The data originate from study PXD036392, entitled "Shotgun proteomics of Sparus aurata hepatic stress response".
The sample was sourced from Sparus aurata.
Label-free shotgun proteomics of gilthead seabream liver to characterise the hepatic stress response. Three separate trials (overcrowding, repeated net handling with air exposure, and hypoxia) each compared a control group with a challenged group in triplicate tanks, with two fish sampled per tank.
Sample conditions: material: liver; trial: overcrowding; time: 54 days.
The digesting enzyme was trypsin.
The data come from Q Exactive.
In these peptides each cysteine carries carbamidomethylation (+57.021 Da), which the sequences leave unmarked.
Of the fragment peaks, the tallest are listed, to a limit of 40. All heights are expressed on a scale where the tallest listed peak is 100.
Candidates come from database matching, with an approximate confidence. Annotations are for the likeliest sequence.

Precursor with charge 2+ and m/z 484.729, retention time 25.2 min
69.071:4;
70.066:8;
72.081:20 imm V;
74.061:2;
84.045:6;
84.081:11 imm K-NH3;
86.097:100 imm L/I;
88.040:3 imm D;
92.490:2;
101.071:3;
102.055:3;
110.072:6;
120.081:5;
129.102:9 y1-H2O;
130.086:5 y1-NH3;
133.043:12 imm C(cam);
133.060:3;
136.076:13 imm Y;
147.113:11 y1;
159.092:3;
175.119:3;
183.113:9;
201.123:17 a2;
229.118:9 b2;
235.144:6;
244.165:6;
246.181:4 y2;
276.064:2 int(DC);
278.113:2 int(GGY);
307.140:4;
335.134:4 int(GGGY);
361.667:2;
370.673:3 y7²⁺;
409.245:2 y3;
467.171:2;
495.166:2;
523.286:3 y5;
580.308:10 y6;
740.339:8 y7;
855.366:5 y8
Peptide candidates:
  IDCGGGYVK, probability 99%
Bonds covered: 7 of 8; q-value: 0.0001